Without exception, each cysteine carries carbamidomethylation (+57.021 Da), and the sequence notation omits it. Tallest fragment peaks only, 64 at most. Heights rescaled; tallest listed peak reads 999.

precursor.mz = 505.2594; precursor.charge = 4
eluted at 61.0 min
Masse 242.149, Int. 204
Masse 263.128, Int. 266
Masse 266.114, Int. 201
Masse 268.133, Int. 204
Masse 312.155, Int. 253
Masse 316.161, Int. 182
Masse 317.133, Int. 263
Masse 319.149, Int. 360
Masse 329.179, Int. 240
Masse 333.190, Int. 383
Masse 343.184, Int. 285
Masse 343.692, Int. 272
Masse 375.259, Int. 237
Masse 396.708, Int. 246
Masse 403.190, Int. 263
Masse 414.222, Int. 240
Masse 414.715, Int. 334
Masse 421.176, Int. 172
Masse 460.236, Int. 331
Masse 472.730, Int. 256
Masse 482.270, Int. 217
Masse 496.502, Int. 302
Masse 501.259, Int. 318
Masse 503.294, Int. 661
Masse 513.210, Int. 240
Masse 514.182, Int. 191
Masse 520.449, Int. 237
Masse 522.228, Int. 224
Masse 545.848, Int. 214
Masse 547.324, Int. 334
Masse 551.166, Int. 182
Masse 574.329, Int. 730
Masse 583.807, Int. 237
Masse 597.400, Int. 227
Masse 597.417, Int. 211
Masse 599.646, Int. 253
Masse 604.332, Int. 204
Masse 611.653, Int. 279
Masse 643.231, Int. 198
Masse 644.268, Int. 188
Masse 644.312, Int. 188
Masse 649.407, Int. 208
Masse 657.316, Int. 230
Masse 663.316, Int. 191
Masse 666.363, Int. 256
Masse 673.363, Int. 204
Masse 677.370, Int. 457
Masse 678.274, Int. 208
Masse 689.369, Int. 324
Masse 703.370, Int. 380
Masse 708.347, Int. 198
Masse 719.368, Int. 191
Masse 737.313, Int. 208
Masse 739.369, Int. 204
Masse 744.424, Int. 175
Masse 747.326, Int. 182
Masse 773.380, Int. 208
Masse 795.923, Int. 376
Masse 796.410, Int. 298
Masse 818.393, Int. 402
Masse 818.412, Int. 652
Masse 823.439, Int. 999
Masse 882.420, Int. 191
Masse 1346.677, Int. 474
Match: WEIDKISNLTDEAEKAR (prob. 0.90)
Monoisotopic mass: 2017.0116 Da
Error: -1.6 ppm
Share of listed intensity explained: 18%
Protein: Acyl-[acyl-carrier-protein] desaturase (SAMN05444388_108145, A0A1M6PN58)
Position in protein: 280-296
Residues whose order the peaks leave open: W1-K5, I6-L9, E14-R17
What each peak is: y6-18^2 = 343.18 | y8^2 = 460.24 | y4 = 503.29 | y5 = 574.33 | y6 = 703.37 | y7 = 818.39 | y12 = 1346.68

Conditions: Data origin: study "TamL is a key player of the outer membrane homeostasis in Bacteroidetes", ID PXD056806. Species of origin: Flavobacterium johnsoniae. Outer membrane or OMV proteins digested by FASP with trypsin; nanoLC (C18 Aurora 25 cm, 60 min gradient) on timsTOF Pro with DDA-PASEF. Sample details: medium: CYE medium. The enzyme used for digestion was trypsin. The peptides were measured on timsTOF Pro.